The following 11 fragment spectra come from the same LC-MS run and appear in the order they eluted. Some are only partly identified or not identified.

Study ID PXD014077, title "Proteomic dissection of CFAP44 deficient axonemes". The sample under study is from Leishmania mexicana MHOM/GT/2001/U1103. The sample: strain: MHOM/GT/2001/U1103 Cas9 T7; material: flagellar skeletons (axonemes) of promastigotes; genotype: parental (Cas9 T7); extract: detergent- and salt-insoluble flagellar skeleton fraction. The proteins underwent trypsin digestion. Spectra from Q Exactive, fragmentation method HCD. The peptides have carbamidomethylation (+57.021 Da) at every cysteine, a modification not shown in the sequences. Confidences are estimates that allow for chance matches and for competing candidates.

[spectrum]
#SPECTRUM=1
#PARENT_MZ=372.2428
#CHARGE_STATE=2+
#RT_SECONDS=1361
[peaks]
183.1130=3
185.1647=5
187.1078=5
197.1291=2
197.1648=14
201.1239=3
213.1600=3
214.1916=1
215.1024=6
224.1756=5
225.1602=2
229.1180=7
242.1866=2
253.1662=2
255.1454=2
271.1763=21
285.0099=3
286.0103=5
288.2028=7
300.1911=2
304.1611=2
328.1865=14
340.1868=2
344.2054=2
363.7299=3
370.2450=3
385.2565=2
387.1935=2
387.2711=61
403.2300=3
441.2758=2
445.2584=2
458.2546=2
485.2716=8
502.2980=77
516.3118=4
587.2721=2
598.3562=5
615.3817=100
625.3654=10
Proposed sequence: KIVANAK
Estimated probability: 0.30
Neutral mass: 742.471 Da
Ions assigned: 185.16 internal-IV-28, 201.12 y2-17, 213.16 internal-IV, 214.19 a2, 224.18 b2-18, 225.16 b2-17, 242.19 b2, 363.73 p-17(2+), 403.23 y4, 485.27 y5-17, 502.30 y5, 598.36 y6-17, 615.38 y6

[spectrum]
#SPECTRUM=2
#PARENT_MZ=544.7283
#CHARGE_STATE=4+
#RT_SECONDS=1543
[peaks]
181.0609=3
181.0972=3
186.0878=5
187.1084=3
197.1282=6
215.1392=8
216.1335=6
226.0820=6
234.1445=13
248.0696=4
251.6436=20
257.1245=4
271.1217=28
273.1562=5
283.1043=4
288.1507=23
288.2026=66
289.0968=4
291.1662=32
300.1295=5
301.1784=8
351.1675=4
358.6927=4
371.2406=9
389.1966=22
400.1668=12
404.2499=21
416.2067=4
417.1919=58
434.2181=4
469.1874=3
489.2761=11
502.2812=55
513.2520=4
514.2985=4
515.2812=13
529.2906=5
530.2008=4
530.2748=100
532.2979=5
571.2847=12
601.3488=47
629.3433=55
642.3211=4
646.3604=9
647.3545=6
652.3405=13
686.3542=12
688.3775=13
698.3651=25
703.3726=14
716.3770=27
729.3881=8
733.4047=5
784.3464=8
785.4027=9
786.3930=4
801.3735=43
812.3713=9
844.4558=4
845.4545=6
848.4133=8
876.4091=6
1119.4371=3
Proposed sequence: no confident match
Neutral mass: 2174.884 Da

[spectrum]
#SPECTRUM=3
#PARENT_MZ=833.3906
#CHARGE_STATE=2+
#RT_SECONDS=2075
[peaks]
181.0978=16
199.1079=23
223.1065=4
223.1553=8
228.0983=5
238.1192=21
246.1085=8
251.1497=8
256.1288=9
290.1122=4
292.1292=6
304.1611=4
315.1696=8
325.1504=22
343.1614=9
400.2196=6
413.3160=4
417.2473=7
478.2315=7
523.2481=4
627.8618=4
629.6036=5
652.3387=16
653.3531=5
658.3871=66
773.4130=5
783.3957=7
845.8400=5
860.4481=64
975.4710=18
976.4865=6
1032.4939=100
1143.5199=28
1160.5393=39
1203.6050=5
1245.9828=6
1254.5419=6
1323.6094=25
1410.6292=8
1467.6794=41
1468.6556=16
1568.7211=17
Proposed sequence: none found
Neutral mass: 1664.767 Da

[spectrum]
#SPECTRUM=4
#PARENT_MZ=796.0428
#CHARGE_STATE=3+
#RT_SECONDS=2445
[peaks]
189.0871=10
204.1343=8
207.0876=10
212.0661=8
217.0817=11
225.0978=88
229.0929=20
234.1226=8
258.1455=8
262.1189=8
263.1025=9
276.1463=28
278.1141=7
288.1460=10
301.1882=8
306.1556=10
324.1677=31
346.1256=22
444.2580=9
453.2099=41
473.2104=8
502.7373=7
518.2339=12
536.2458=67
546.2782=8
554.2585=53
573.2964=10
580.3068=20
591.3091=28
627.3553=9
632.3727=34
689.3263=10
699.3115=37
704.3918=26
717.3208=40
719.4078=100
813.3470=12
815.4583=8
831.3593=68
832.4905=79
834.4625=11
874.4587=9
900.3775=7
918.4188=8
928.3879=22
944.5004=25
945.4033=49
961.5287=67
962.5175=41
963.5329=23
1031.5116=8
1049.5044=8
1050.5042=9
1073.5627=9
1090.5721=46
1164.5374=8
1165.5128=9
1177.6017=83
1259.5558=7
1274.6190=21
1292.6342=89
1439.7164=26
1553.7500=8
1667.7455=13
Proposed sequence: no peptide assigned
Neutral mass: 2385.107 Da

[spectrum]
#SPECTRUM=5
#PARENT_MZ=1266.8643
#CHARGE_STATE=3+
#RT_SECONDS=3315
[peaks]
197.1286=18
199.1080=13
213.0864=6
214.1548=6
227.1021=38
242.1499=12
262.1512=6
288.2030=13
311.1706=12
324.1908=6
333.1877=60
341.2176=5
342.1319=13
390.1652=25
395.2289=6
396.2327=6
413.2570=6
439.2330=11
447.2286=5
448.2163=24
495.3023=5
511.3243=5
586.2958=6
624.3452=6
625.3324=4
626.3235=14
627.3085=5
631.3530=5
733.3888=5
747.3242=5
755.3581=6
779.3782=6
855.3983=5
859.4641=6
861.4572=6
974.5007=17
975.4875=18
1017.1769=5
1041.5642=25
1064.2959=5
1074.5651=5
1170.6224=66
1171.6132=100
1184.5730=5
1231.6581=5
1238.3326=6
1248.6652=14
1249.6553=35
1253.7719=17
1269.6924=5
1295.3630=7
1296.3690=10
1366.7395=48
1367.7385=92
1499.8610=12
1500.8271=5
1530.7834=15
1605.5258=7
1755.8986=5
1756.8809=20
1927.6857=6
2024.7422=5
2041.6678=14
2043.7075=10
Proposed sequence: no confident match
Neutral mass: 3797.571 Da

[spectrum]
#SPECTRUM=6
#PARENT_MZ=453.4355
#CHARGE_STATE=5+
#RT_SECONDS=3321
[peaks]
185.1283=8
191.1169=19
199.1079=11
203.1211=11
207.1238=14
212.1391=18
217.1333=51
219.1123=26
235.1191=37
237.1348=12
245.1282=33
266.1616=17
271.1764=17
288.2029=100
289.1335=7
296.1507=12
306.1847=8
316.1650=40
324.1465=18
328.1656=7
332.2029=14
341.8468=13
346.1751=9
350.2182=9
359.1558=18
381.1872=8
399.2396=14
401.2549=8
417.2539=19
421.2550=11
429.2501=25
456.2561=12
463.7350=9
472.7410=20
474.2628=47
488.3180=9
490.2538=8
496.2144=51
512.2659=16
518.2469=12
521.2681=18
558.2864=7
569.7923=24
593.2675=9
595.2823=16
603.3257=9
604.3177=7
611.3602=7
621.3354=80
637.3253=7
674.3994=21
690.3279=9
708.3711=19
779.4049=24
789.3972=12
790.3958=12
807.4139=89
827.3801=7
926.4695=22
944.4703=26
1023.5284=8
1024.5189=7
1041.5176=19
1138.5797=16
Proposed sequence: no confident match
Neutral mass: 2262.141 Da

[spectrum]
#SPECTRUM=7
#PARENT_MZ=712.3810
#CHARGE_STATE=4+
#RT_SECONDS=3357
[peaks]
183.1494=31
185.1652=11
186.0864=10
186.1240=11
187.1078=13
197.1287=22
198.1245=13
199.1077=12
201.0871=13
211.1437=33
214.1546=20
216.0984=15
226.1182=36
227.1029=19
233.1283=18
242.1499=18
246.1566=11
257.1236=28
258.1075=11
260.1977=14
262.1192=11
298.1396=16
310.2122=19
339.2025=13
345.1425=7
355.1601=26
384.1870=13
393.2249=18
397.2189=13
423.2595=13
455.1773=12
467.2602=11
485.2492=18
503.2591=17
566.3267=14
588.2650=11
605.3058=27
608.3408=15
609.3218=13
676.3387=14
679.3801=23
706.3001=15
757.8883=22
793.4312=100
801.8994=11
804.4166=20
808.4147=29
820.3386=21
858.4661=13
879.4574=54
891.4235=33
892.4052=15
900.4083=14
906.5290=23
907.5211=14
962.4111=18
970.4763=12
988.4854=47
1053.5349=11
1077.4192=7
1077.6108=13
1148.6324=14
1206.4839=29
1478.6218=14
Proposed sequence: no peptide assigned
Neutral mass: 2845.495 Da
Seems to contain ions of: AGQPIVMSGEADVAEANAYIK [z=3] - 257.12 b3, 260.20 y2, 423.26 y3, 467.26 b5, 566.33 b6, 608.34 y5, 679.38 y6, 808.41 y7, 879.46 y8

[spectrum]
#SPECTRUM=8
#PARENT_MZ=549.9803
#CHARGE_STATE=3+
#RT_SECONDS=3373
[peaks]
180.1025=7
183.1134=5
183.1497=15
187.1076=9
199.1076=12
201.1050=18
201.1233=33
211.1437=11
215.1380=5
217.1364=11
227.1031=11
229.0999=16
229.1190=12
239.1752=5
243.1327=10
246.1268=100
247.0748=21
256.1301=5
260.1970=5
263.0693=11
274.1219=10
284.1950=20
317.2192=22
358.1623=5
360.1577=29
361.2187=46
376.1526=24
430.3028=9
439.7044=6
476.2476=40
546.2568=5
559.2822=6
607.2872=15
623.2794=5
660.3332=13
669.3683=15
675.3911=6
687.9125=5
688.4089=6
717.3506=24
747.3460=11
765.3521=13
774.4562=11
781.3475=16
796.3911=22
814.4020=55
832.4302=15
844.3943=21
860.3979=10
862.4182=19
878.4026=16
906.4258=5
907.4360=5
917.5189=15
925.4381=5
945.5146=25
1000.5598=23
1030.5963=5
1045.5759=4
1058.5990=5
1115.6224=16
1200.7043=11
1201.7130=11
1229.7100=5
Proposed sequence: CIAALRQEYLLGLK
Estimated probability: 0.50
Neutral mass: 1646.919 Da
Ions assigned: 246.13 a2, 260.20 y2, 274.12 b2, 317.22 y3, 430.30 y4, 687.91 y12(2+), 688.41 y12(2+) 13C

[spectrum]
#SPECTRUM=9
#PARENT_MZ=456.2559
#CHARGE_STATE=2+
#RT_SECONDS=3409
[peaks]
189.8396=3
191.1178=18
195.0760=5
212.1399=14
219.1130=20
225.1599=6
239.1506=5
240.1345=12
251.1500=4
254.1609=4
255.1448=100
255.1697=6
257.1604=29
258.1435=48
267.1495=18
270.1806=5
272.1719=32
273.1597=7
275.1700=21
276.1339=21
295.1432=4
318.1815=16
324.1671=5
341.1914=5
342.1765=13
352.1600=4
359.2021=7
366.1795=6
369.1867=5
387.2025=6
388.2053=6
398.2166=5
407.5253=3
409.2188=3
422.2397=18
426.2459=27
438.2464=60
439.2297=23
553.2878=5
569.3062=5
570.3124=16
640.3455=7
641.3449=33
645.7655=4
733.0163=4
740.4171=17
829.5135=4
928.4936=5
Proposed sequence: unidentified
Neutral mass: 910.497 Da

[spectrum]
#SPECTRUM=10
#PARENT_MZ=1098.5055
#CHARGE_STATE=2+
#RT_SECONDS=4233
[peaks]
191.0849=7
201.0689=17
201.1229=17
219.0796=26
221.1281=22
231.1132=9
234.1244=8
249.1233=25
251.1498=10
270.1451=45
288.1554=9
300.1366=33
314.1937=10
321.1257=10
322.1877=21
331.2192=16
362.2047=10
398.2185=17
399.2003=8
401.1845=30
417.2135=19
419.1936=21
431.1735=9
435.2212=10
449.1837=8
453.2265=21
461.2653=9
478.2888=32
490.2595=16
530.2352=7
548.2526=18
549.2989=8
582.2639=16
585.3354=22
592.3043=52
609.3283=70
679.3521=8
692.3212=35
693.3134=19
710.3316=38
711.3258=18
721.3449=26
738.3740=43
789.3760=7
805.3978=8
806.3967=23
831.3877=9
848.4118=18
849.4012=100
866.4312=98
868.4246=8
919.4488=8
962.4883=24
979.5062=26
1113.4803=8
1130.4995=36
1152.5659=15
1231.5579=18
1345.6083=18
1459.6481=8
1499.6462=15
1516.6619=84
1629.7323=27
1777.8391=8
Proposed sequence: unknown
Neutral mass: 2194.996 Da

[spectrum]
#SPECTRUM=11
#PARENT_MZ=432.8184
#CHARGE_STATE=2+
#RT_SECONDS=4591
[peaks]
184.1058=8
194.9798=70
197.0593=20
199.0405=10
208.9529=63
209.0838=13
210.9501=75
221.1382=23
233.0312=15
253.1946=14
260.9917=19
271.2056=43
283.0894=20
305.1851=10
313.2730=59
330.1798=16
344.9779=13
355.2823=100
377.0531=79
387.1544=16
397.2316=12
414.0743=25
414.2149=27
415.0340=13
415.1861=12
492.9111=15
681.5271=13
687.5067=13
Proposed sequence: not identified
Neutral mass: 863.622 Da